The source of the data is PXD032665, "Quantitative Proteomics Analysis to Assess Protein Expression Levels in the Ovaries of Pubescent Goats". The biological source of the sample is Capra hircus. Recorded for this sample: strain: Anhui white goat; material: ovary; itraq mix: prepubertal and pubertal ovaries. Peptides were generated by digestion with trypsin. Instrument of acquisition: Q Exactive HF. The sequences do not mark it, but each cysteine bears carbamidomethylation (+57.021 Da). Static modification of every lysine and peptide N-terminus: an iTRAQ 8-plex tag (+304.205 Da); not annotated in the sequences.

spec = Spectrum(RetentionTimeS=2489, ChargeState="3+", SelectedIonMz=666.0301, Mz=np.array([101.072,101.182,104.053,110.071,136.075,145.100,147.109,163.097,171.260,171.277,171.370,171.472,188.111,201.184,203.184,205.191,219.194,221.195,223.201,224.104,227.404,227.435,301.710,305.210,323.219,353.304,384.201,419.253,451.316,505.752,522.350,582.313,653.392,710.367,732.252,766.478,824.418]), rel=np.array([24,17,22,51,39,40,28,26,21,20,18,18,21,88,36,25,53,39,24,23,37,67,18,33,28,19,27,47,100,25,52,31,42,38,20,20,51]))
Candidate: NYQGGFGTTLMAK
How sure: 99%
Alternative assignments: n/a
Mods: only the fixed ones
Error: -1.2 ppm
Matched intensity: 39%
Taxon: Capra hircus
Precursor neutral mass: 1995.068 Da
Specificity: one end was not made by the enzyme
Order not shown by the fragments: F6-T9
Peak assignments: 101.07 is Imm-Q | 104.05 is Imm-M | 136.08 is Imm-Y | 305.21 is whole tag | 419.25 is b1 | 451.32 is y1 | 522.35 is y2 | 582.31 is b2 | 653.39 is y3 | 710.37 is b3 | 766.48 is y4 | 824.42 is b5